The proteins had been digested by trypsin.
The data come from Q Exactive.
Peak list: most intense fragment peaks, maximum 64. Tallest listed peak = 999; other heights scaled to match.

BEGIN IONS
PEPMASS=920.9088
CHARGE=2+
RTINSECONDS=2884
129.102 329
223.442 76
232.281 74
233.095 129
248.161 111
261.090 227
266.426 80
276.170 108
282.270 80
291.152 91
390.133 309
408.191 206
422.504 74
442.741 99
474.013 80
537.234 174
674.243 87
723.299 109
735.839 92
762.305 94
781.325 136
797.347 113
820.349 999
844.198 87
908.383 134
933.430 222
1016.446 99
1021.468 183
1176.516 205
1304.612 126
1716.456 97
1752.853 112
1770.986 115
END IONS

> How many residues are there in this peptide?
15 amino acid residues.

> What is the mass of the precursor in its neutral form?
Subtract 1.00728 from the m/z and multiply the result by 2: 1839.803 Da.

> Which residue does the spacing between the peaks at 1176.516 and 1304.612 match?
The two peaks differ by 128.096; this matches lysine (K), residue mass 128.095.

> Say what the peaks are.
820.349: y7
129.102: y1-H2O
390.133: b3
261.090: b2
933.430: y8
408.191: y3
1176.516: y10
1021.468: b8
537.234: y4
908.383: b7
233.095: a2
1304.612: y11
248.161: y2
723.299: y6
276.170: internal FK
762.305: b6-H2O
674.243: internal PADEC[Carbamidomethyl]T

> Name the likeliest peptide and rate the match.
MEEFKDQLPADEC[Carbamidomethyl]TK - confident, 99%

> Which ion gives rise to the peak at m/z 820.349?
m/z 820.349 is identified as y7, representing the last 7 residues (PADECTK), charge 1+.

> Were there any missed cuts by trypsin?
Yes, 1; the enzyme did not cut after K5.

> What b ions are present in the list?
b2, b3, b7 and b8.